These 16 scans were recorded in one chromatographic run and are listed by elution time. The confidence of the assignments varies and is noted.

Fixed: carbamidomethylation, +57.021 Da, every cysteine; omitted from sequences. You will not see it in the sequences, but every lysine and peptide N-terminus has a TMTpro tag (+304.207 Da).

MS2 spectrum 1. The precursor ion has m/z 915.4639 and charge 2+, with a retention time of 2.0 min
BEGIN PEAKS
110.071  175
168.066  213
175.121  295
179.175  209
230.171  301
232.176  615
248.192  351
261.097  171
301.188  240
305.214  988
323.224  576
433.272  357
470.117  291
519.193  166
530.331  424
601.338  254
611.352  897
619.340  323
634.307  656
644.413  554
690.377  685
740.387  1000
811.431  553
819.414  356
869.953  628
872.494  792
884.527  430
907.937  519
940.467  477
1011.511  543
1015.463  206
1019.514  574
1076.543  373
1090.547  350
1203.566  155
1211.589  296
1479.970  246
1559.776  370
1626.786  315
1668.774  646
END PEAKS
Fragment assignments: {"y2 +KC": 611.352, "y3 +E": 740.387, "y4 +A": 811.431, "y5 +E": 940.467, "y6 +A": 1011.511, "y8 +AE": 1211.589, "b4": 619.340, "b5 +A": 690.377, "b6 +E": 819.414, "b8 +AE": 1019.514, "b9 +A": 1090.547, "b4-H2O": 601.338, "cleaved tag": 305.214}
Top candidate: GGEAAEAEAEKC 99%

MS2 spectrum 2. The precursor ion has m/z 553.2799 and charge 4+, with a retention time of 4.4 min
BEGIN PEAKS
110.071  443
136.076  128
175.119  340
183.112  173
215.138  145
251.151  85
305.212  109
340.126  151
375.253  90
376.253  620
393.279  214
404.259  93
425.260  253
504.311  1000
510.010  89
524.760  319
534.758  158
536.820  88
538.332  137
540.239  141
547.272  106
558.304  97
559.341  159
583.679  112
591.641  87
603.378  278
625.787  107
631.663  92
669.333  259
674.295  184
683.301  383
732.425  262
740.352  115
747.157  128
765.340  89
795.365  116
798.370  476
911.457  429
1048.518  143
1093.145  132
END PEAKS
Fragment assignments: {"y1 +R": 175.119, "y3 +IH": 425.260, "y5 +ED": 669.333, "y6 +E": 798.370, "y7 +L": 911.457, "y8 +H": 1048.518, "y8++": 524.760, "y10++ +SD": 625.787, "y11++ +D": 683.301, "b1 +A": 376.253, "b2 +Q": 504.311, "b3 +V": 603.378, "b4 +Q(+0.98)": 732.425, "y11-H2O++": 674.295, "y13-H2O++": 795.365, "HL internal": 251.151, "SDH internal": 340.126, "immonium H": 110.071, "cleaved tag": 305.212}
Top candidate: AQVQ(+0.98)LDSDHLEEDIHR 99%

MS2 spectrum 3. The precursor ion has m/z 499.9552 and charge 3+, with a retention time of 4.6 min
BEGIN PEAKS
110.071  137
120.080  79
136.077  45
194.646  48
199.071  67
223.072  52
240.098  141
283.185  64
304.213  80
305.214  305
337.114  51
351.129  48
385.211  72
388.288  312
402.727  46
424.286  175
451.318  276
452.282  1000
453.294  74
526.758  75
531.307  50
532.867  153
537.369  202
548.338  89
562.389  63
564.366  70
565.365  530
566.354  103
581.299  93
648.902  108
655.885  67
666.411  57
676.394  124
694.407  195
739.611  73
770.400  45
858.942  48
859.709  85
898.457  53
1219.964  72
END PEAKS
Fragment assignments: {"y1 +K": 451.318, "y2 +N(-17.03)": 548.338, "y3 +Q": 676.394, "y4++ +Q": 402.727, "b1 +F": 452.282, "b2 +L": 565.365, "b3 +E": 694.407, "y2-NH3": 531.307, "a1": 424.286, "a2": 537.369, "a3": 666.411, "immonium F": 120.080, "cleaved tag": 305.214}
Top candidate: FLEQQN(-17.03)K 75%; else anything else 25%

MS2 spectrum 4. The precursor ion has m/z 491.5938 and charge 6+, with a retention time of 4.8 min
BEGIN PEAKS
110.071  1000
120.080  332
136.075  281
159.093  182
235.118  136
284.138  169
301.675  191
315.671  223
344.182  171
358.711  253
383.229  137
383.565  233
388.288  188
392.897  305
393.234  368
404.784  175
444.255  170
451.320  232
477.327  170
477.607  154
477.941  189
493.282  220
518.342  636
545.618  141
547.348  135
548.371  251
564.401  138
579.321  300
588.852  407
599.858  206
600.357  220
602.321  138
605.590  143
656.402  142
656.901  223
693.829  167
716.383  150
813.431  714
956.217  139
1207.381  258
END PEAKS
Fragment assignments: {"y5": 579.321, "y6 +H": 716.383, "y7 +P": 813.431, "y12++": 693.829, "b2 +MG": 493.282, "b3++ +H": 315.671, "b4++ +G": 344.182, "b6++ +GK": 588.852, "b6+++": 392.897, "HP internal": 235.118, "PW internal": 284.138, "GGK internal": 547.348, "immonium H": 110.071, "immonium F": 120.080, "immonium Y": 136.075, "immonium W": 159.093, "b6+++ iso1": 393.234}
Top candidate: MGHGGKPWVSDFSHPHYLAGR 90%

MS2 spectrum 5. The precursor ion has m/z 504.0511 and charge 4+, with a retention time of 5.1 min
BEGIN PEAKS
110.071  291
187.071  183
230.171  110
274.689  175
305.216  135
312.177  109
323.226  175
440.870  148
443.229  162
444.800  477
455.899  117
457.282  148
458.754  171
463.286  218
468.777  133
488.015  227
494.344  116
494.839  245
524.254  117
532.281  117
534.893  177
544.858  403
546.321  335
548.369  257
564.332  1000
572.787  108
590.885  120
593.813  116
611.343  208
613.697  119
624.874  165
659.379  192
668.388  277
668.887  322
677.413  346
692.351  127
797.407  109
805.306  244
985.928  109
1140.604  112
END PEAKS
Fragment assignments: {"y2 +PK": 548.369, "y2++": 274.689, "y5++ +ALR": 444.800, "y7++ +TV": 544.858, "y8++ +C": 624.874, "y9++ +S": 668.388, "b2 +TG": 463.286, "b3 +T": 564.332, "b4 +L": 677.413, "y9-H2O++": 659.379, "b3-H2O": 546.321, "cleaved tag": 305.216, "y9++ iso1": 668.887}
Top candidate: TGTLSCTVALRPK as its M+1 isotope 99%

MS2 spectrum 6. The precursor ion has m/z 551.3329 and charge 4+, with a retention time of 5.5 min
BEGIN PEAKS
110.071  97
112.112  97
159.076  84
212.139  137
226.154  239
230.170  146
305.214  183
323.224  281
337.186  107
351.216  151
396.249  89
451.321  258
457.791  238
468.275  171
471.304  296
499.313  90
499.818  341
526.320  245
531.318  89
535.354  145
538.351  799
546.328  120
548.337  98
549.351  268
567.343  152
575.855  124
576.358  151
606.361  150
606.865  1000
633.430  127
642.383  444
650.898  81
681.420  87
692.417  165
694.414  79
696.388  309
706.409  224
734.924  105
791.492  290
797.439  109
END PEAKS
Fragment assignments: {"y1 +K": 451.321, "y2 +S": 538.351, "y5 +GT(-18.01)L": 791.492, "y5++": 396.249, "b3++ +GFK": 471.304, "b4++ +G": 499.818, "b5++ +V": 549.351, "b6++ +D": 606.865, "b7++ +A": 642.383, "b8++ +Q": 706.409, "b9++ +G": 734.924, "y3-H2O": 633.430, "cleaved tag": 305.214}
Top candidate: GFKGVDAQGT(-18.01)LSK 75%; else anything else 25%

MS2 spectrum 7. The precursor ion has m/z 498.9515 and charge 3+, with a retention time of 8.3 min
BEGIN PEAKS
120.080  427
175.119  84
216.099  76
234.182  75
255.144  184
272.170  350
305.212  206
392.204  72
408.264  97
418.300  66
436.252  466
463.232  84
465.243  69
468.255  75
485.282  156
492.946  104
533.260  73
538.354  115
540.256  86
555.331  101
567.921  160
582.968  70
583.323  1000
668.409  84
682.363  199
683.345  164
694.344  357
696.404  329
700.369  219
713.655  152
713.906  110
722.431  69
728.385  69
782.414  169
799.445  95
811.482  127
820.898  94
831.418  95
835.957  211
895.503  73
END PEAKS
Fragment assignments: {"y1 +R": 175.119, "y2 +P": 272.170, "y4 +NV": 485.282, "y6 +NT": 700.369, "y7 +V": 799.445, "b1 +M": 436.252, "b2 +F": 583.323, "b3 +I": 696.404, "y2-NH3": 255.144, "y4-NH3": 468.255, "y6-H2O": 682.363, "y6-NH3": 683.345, "y7-NH3": 782.414, "y8-NH3": 895.503, "a1": 408.264, "a2": 555.331, "a3": 668.409, "precursor-H2O+++": 492.946, "NT internal": 216.099, "immonium F": 120.080, "cleaved tag": 305.212}
Top candidate: MFIVNTNVPR 99%

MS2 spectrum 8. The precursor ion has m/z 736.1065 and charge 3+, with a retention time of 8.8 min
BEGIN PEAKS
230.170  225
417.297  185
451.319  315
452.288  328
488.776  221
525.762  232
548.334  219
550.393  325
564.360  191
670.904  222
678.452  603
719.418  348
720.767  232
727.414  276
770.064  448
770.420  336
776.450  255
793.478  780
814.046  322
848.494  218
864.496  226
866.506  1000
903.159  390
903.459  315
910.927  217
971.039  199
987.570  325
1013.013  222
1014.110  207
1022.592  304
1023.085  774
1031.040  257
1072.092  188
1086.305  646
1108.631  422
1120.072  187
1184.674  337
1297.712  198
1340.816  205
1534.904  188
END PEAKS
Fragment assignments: {"y1 +K": 451.319, "y2 +V": 550.393, "y5 +GCV": 866.506, "b1 +F": 452.288, "b3 +LI": 678.452, "b4 +D": 793.478, "b6 +KN(+0.98)": 1340.816, "b6++": 670.904, "b8-H2O++": 770.420, "IDKN(+0.98) internal": 776.450}
Top candidate: FLIDKN(+0.98)GCVVK 99%

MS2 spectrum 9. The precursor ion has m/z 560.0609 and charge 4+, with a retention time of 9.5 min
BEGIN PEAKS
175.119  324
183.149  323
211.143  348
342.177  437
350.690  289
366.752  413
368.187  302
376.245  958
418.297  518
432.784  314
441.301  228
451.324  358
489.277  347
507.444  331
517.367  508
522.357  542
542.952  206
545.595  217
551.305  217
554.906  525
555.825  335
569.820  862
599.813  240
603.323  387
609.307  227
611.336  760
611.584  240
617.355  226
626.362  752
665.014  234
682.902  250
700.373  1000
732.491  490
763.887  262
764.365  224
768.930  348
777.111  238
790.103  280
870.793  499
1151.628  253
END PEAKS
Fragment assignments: {"y1 +R": 175.119, "y4 +SQV": 489.277, "y5 +N": 603.323, "y6 +P": 700.373, "y6++": 350.690, "b1 +I": 418.297, "b2 +V": 517.367, "b4++ +PH": 376.245, "b5++ +I": 432.784, "b7++ +CN": 569.820, "b8++ +L": 626.362, "b9++ +L": 682.902, "b11++ +GD": 768.930, "y6-NH3++": 342.177, "b8-H2O++": 617.355}
Top candidate: IVPHICNLLGDPNSQVR as its M+1 isotope 99%

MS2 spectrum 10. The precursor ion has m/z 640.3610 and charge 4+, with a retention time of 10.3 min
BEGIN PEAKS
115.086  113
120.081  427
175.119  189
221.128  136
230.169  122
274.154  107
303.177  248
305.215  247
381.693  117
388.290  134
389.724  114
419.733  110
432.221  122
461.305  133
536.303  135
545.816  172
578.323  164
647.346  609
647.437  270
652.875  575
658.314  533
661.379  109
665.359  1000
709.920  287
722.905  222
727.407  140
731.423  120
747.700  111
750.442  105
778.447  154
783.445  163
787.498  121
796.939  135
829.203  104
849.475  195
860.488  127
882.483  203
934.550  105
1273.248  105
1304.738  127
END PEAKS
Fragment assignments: {"y1 +R": 175.119, "y2 +Q": 303.177, "y3 +E": 432.221, "y5 +PE": 658.314, "y6++ +K": 545.816, "y8 +TL": 1304.738, "y8++": 652.875, "y9++ +R(+0.98)": 731.423, "b2 +SW": 578.323, "b3 +S": 665.359, "b4 +L": 778.447, "b5 +A": 849.475, "y9-NH3++": 722.905, "y12-NH3++": 882.483, "b3-H2O": 647.346, "a4": 750.442, "TLK internal": 647.437, "immonium F": 120.081, "cleaved tag": 305.215}
Top candidate: SWSLATFR(+0.98)TLKPEEQR 80%; else anything else 20%

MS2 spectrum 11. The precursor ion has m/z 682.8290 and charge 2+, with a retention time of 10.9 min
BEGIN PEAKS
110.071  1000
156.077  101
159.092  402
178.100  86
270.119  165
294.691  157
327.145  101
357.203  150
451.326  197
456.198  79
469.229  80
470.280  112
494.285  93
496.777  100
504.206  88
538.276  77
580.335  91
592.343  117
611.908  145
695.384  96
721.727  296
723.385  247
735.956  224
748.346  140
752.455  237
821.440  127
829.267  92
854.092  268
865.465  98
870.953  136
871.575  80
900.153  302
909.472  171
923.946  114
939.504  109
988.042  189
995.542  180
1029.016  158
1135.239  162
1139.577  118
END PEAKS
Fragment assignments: {"y2 +HN": 270.119, "y3 +W": 456.198, "b2 +TW": 592.343, "b3 +M": 723.385, "b4 +W": 909.472, "a3": 695.384, "WMW internal": 504.206, "immonium H": 110.071, "immonium W": 159.092}
Top candidate: TWMWWHN 35%; else anything else 65%

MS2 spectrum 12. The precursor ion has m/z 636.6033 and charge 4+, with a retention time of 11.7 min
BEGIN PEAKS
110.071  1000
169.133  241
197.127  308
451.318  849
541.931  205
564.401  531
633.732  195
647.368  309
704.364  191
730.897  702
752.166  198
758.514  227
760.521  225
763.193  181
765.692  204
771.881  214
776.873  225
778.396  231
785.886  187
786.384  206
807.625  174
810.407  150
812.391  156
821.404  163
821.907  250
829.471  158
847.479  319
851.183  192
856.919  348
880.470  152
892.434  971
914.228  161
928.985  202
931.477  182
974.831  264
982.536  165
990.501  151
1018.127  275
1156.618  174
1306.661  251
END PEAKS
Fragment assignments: no assignments
Top candidate: none found

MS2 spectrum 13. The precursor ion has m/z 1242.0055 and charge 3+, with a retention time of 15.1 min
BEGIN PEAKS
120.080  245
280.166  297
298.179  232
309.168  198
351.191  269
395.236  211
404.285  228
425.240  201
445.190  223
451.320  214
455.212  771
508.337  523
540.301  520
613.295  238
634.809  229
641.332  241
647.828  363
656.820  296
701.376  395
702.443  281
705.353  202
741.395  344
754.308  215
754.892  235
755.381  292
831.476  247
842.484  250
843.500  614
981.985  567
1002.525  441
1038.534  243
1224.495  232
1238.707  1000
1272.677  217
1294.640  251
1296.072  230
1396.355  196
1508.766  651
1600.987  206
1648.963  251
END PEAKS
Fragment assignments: {"y1 +K": 451.320, "y2 +G": 508.337, "y5 +SFT": 843.500, "y9": 1238.707, "y13": 1648.963, "b1 +V": 404.285, "b3 +HC": 701.376, "b3++": 351.191, "b9++": 656.820, "b10++ +P": 705.353, "b11 +V": 1508.766, "b11++": 754.892, "b15++": 981.985, "b16++ +L": 1038.534, "b9-H2O": 1294.640, "b9-H2O++": 647.828, "TPV-H2O internal": 280.166, "TPV internal": 298.179, "DLPV internal": 425.240, "PLED internal": 455.212, "immonium F": 120.080}
Top candidate: VHCPVCGPTPVPLEDLPVTLPNIASFTGK 90%

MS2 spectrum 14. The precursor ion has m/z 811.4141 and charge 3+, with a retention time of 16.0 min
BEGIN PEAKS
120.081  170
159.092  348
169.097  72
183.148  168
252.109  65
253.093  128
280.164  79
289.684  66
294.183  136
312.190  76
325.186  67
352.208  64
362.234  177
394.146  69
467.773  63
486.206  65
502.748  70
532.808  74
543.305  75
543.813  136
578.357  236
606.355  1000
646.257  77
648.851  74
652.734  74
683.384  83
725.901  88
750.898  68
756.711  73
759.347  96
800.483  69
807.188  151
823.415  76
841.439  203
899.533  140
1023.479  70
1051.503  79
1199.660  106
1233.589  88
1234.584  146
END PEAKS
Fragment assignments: {"y5": 646.257, "y6 +L": 759.347, "y10": 1233.589, "b1 +G": 362.234, "b3 +PF": 606.355, "b6 +PPV": 899.533, "b8 +WN": 1199.660, "a3": 578.357, "HN internal": 252.109, "DH internal": 253.093, "PPV internal": 294.183, "PIT internal": 312.190, "NPI internal": 325.186, "immonium F": 120.081, "immonium W": 159.092}
Top candidate: GPFPPVWNPITYLDHNNF 90%

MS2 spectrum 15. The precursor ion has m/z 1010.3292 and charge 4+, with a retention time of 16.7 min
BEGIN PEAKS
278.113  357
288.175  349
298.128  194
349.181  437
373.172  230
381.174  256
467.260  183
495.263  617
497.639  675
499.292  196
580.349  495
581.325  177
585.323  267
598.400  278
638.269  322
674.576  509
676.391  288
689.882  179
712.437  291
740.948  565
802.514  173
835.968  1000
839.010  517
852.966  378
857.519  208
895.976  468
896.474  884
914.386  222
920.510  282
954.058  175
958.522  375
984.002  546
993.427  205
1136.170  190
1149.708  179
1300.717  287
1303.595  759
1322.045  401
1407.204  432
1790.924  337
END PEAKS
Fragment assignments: {"y17++": 895.976, "b10++": 712.437, "b11++ +G": 740.948, "b15++": 954.058, "b13-H2O++": 839.010, "y17++ iso1": 896.474}
Top candidate: VLFHVLPLEAGLTPDILIPPEGIPGSAQQVIQVDR as its M+2 isotope 60%; else anything else 40%

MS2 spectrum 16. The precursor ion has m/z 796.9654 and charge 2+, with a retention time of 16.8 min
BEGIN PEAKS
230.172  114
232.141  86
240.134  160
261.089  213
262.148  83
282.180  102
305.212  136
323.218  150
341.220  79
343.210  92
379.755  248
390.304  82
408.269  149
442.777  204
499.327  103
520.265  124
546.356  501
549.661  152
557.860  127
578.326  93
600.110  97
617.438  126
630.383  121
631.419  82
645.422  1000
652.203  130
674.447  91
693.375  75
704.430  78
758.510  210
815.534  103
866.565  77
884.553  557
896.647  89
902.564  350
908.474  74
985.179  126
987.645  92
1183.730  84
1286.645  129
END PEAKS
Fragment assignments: {"b2 +IQ": 546.356, "b3 +V": 645.422, "b4 +L": 758.510, "b5 +G": 815.534, "b6 +S": 902.564, "y2-H2O": 261.089, "b6-H2O": 884.553, "b9-H2O": 1183.730, "a1": 390.304, "a3": 617.438, "QVL internal": 341.220, "cleaved tag": 305.212}
Top candidate: IQVLGSLVSLEM 80%; else anything else 20%

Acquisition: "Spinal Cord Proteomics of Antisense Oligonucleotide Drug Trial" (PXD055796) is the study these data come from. The analysed material came from Homo sapiens. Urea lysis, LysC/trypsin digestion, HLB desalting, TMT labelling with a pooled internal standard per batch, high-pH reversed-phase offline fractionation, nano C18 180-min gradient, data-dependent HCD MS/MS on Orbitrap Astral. Conditions of this sample: run type: fraction series; material: spinal cord tissue; extract: high-pH reversed-phase peptide fraction; fraction: 25. Protein cleavage by trypsin. Spectra were acquired by HCD fragmentation; the instrument was Orbitrap Astral.